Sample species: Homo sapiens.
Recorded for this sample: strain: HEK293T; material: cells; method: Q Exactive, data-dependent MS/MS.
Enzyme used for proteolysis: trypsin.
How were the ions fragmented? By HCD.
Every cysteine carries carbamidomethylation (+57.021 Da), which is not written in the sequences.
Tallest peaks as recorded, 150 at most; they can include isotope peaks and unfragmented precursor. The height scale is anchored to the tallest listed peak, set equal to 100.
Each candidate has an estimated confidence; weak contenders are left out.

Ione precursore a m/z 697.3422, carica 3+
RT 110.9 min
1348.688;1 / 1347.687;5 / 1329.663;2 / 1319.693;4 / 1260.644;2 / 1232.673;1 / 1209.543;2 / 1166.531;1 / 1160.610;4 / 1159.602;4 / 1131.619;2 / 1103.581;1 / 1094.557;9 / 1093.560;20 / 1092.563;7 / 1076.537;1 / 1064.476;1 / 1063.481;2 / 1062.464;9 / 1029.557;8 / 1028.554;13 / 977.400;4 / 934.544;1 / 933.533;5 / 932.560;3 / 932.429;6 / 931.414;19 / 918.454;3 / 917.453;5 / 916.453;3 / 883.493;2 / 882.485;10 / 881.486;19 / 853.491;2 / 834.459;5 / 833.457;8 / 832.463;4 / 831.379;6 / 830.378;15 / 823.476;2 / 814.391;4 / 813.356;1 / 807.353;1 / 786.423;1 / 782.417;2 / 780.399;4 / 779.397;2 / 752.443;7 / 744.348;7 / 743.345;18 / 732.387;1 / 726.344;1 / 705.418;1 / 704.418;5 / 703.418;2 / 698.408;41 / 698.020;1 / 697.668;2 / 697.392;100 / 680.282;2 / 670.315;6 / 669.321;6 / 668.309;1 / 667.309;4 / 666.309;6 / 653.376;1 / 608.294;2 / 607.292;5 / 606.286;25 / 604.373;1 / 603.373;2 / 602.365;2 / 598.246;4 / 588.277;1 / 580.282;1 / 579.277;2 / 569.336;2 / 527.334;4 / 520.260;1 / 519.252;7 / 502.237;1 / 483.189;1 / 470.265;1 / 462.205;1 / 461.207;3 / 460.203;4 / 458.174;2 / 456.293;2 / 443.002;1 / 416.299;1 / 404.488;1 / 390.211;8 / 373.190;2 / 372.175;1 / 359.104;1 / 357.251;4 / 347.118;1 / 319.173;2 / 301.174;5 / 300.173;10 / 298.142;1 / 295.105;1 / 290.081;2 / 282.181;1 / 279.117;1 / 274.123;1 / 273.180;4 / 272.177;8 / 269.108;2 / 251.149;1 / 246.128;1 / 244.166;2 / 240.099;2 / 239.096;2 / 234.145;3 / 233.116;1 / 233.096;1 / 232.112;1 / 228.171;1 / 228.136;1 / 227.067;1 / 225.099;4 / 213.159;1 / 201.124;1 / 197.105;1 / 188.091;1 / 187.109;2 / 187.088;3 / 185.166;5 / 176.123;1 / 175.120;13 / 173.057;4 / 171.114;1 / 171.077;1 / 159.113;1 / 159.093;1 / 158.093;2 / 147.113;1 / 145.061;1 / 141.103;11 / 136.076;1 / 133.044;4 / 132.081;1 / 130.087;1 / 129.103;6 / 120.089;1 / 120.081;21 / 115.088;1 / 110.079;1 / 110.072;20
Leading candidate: VSLRAPQEFMTSHSEAGSR (0.99)
Mods: none | Chemical formula: C87H140N28O30S | Matched intensity: 37% | Protein: ADP-dependent glucokinase (ADPGK, Q9BRR6) | Residues: 425-443 | Precursor neutral mass: 2089.005 Da | Order taken from the database: V1-S2, L3-R4, P6-Q7, G17-S18
Marked peaks: Imm-H at 110.072, Imm-F at 120.081, internal GS at 145.061, y_1-NH3+ at 158.093, a_2+ at 159.113, y_1+ at 175.120, y_1+ isotope at 176.123, b_2+ at 187.109, internal SH-CO at 197.105, internal SL at 201.124, internal SH at 225.099, internal MT at 233.096, internal FM at 279.117, b_3-H2O+ at 282.181, y_3+ at 319.173, y_7++ at 372.175, y_4+ at 390.211, b_4+ at 456.293, y_5+ at 519.252, y_5+ isotope at 520.260, b_5+ at 527.334, y_6-H2O+ at 588.277, y_6+ at 606.286, y_6+ isotope at 607.292, y_6+ 2nd isotope at 608.294, y_7+ at 743.345, y_7+ isotope at 744.348, b_7+ at 752.443, y_8-NH3+ at 813.356, y_8+ at 830.378, y_8+ isotope at 831.379, a_8+ at 853.491, b_8+ at 881.486, b_8+ isotope at 882.485, b_8+ 2nd isotope at 883.493, b_9+ at 1028.554, b_9+ isotope at 1029.557, y_10+ at 1062.464, b_10+ at 1159.602, b_10+ isotope at 1160.610, y_11+ at 1209.543, b_11+ at 1260.644, b_12-H2O+ at 1329.663, b_12+ at 1347.687, b_12+ isotope at 1348.688